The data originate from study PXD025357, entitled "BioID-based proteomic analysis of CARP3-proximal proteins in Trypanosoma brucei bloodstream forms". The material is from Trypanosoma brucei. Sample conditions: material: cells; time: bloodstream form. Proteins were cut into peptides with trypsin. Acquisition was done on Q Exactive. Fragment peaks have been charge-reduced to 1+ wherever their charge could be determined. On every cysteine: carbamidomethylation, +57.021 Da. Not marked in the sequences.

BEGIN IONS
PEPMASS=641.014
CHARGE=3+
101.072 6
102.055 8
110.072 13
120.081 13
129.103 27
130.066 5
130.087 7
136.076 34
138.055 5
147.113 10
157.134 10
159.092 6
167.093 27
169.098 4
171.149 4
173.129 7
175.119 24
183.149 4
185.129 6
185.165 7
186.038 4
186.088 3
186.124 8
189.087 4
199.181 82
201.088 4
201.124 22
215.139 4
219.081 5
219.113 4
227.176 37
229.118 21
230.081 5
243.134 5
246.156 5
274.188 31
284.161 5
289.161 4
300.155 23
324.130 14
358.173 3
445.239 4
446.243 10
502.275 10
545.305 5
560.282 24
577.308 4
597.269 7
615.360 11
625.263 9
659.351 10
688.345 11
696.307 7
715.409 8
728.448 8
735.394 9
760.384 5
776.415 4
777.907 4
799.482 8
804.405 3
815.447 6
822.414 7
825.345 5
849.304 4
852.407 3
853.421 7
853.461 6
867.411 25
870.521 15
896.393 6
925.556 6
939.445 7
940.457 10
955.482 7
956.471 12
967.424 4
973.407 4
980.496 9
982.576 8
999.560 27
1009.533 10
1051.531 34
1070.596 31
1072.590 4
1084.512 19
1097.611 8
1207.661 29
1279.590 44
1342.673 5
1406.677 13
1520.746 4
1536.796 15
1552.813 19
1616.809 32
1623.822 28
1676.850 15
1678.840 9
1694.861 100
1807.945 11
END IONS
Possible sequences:
1. IIASGGSQHAEAALLNVNR (prob. 99%)
Formula: C81H137N27O27; Calculated mass: 1920.0177 Da; Intensity explained: 43%; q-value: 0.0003; Source protein: HEAT repeat-containing protein 1 (Tb09.160.1560, Q38FN3); Position in protein: 2046-2064; Organism: Trypanosoma brucei; Measured neutral mass: 1920.020 Da
Peak identities: 101.072 imm. Q; 102.055 imm. E; 110.072 imm. H; 157.134 IA-CO internal; 175.119 y1; 185.129 IA internal; 199.181 a2; 201.088 AE internal; 227.176 b2; 289.161 y2; 502.275 y4; 615.360 y5; 659.351 y12-H2O(2+); 728.448 y6; 760.384 y15-NH3(2+); 799.482 y7; 870.521 y8; 999.560 y9; 1051.531 b11; 1070.596 y10; 1207.661 y11; 1536.796 y15; 1623.822 y16; 1676.850 y17-H2O; 1694.861 y17; 1807.945 y18